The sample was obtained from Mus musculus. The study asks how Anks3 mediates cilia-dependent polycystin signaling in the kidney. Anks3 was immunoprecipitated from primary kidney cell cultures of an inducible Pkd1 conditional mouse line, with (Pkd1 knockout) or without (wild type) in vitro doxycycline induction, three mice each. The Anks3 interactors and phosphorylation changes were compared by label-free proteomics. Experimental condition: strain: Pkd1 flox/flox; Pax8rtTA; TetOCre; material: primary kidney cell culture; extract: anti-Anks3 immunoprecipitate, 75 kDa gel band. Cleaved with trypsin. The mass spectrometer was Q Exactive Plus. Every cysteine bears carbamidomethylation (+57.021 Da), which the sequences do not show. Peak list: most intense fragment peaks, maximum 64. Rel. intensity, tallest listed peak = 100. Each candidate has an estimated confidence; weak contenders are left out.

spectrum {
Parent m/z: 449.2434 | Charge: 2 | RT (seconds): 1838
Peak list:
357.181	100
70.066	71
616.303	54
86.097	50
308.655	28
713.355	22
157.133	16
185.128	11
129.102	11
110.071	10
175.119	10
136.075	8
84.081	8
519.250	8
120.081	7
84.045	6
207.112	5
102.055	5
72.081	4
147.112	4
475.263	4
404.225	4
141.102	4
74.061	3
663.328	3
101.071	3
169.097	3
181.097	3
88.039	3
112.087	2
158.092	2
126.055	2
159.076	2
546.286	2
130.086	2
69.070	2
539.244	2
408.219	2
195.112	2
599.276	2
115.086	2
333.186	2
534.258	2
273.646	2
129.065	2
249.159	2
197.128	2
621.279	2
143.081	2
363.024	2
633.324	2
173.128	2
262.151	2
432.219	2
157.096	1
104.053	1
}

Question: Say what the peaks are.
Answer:
- y1+, 175.119
- y3+, 432.219
- y4+, 519.250
- y5+, 616.303
- y5++, 308.655
- y6+, 713.355
- y6++, 357.181
- b2+, 185.128
- y1-NH3+, 158.092
- y5-NH3+, 599.276
- a2+, 157.133
- int. AP-CO, 141.102
- int. AP, 169.097
- int. PP, 195.112
- int. PPSQE, 539.244
- immonium P, 70.066
- immonium E-H2O, 84.045
- immonium L/I, 86.097
- immonium Q, 101.071
- immonium E, 102.055
- immonium R-NH3, 112.087

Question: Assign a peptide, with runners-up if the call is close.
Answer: IAPPSQER (0.99)

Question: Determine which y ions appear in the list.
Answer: y1, y3, y4, y5 and y6.

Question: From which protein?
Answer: Protein PALS1 (Pals1, Q9JLB2), residues 597 to 604.

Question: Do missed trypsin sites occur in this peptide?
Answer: No missed sites.

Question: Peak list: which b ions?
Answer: b2.